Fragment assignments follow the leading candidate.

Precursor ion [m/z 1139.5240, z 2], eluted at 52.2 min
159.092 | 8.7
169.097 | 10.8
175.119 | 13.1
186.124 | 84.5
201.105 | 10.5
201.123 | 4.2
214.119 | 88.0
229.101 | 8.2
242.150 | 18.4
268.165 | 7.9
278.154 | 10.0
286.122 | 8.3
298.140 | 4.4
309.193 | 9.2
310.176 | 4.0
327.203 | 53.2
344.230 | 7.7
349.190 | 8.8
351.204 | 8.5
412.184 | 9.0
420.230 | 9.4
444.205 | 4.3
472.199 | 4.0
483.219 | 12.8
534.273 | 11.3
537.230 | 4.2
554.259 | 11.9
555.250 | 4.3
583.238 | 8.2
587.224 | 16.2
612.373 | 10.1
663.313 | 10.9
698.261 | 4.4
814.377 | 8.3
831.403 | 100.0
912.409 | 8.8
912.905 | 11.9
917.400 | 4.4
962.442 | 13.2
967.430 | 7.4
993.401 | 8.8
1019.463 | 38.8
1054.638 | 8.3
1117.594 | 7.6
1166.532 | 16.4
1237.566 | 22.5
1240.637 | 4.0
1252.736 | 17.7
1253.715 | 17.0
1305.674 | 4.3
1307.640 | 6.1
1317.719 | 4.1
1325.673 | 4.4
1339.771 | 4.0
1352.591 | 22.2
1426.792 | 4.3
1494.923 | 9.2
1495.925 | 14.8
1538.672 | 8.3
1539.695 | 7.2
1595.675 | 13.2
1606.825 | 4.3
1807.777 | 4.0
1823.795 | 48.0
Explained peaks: 831.403 (y8+), 214.119 (b2+), 186.124 (a2+), 327.203 (b3+), 1823.795 (y17+), 1019.463 (y10+), 1237.566 (y12+), 1352.591 (y13+), 242.150 (internal-LQ), 1166.532 (y11+), 587.224 (internal-PMGWD), 962.442 (y9+), 1595.675 (y15+), 483.219 (internal-PAENA), 554.259 (internal-PAENAA), 912.905 (y17++ isotope), 534.273 (y5+), 663.313 (y6+), 169.097 (internal-PA), 201.105 (internal-PM-CO), 278.154 (y2+), 420.230 (y4+), 309.193 (b3-H2O+), 412.184 (internal-PAEN), 349.190 (y3+), 912.409 (y17++), 159.092 (imm. W), 814.377 (y8-NH3+), 1538.672 (y14+), 286.122 (internal-PMG), 229.101 (internal-PM), 967.430 (y18-H2O++), 298.140 (internal-PAE), 310.176 (b3-NH3+), 472.199 (internal-PMGW)
Rank 1: NVLQPMGWDAFGMPAENAAMK
How sure: 0.99
Modifications: none
Molecular formula: C100H152N26O29S3
Monoisotopic mass: 2277.0381 Da
Cleavages seen: 16 of 20
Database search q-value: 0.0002
Order not fixed by the main ion series: N1-V2, P5-M6, P14-A15, M20-K21

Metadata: The enzyme used for digestion was trypsin. Acquisition instrument: Q Exactive.